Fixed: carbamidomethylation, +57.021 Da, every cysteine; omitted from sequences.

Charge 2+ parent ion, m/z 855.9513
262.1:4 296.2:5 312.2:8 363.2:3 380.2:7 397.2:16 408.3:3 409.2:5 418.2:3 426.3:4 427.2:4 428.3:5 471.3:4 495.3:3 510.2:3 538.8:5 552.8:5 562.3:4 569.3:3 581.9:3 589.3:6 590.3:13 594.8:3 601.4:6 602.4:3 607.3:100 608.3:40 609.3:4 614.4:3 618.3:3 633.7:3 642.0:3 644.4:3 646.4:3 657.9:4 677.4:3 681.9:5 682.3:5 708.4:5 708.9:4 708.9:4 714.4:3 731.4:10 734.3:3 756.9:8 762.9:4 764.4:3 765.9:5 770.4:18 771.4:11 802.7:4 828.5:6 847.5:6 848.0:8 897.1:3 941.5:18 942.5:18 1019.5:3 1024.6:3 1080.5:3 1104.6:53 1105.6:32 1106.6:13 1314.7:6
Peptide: TLERTINLYPLTNY (prob. 0.99)
Mods: none; Mass error: -6.3 ppm; Bond coverage: 8 of 13; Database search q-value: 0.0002; Protein match: Cleavage and polyadenylation specificity factor subunit 5 (NUDT21, O43809); Residues: 32-45; Species: Homo sapiens; Observed mass: 1709.888 Da
Ions assigned:
262.1 4 unknown
296.2 5 y2+
312.2 8 unknown
363.2 3 unknown
380.2 7 y3-NH3+
397.2 16 y3+
408.3 3 unknown
409.2 5 unknown
418.2 3 unknown
426.3 4 unknown
427.2 4 unknown
428.3 5 unknown
471.3 4 unknown
495.3 3 unknown
510.2 3 y4+
538.8 5 unknown
552.8 5 unknown
562.3 4 unknown
569.3 3 unknown
581.9 3 unknown
589.3 6 y5-H2O+
590.3 13 y5-NH3+
594.8 3 unknown
601.4 6 b5+
602.4 3 b5+ isotope
607.3 100 y5+
608.3 40 y5+ isotope
609.3 4 unknown
614.4 3 unknown
618.3 3 unknown
633.7 3 unknown
642.0 3 unknown
644.4 3 unknown
646.4 3 unknown
657.9 4 unknown
677.4 3 unknown
681.9 5 unknown
682.3 5 unknown
708.4 5 unknown
708.9 4 unknown
708.9 4 unknown
714.4 3 b6+
731.4 10 unknown
734.3 3 unknown
756.9 8 unknown
762.9 4 unknown
764.4 3 unknown
765.9 5 unknown
770.4 18 y6+
771.4 11 y6+ isotope
802.7 4 unknown
828.5 6 b7+
847.5 6 unknown
848.0 8 unknown
897.1 3 unknown
941.5 18 b8+
942.5 18 unknown
1019.5 3 unknown
1024.6 3 unknown
1080.5 3 unknown
1104.6 53 b9+
1105.6 32 b9+ isotope
1106.6 13 unknown
1314.7 6 b11+

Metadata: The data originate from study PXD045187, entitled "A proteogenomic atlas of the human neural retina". The sample was sourced from Homo sapiens. Sample details: material: neural retina; clinical group: healthy (no visual impairment). Proteins were digested with chymotrypsin. Acquired on timsTOF Pro 2. Fragment m/z values are accurate only to about 0.5.